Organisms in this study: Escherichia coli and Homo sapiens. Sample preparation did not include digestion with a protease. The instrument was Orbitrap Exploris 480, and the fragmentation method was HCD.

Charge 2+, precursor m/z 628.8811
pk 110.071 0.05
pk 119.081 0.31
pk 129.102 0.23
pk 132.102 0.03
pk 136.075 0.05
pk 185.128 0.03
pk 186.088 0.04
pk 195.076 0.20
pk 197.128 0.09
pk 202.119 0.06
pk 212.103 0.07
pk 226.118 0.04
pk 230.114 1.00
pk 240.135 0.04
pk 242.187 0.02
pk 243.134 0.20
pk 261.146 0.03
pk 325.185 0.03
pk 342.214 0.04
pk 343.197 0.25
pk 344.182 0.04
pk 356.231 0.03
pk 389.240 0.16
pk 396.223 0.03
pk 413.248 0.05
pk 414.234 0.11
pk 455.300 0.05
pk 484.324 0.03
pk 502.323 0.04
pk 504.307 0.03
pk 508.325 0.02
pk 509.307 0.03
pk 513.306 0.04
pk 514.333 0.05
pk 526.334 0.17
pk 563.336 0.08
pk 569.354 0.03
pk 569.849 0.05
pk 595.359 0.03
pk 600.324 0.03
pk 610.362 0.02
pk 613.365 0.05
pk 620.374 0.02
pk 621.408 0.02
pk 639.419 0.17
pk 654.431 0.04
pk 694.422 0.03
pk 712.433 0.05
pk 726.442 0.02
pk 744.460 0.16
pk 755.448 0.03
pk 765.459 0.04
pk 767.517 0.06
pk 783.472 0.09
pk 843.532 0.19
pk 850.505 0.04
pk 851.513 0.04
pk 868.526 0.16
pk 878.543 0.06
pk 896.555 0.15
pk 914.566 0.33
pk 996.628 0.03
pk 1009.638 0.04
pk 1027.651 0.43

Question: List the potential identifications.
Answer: TQLAVNKIKEI
Estimated confidence: almost certain, 99%
Close rivals: none close

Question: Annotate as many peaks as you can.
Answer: y1 132.102; LA internal 185.128; a2 202.119; b2-H2O 212.103; b2 230.114; KI internal 242.187; y2-H2O 243.134; y2 261.146; b3-H2O 325.185; VNK internal 342.214; b3 343.197; NKI internal 356.231; y3 389.240; b4-H2O 396.223; AVNK internal 413.248; b4 414.234; VNKI internal 455.300; NKIK internal 484.324; y4 502.323; b5 513.306; y9^2 514.333; b10^2 563.336; y10-H2O^2 569.354; y10-NH3^2 569.849; parent-NH3^2 620.374; y6 744.460; b7 755.448; y7 843.532; b8 868.526; y8-H2O 896.555; y8 914.566; b9 996.628; y9-H2O 1009.638; y9 1027.651

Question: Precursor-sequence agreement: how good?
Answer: The theoretical m/z is 628.8823, which gives an error of -1.9 ppm.

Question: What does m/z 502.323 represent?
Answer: The peak at m/z 502.323 is y4: the last 4 residues (IKEI), charge 1+.

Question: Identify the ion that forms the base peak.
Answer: m/z 230.114 corresponds to b2, i.e. the first 2 residues (TQ), charge 1+.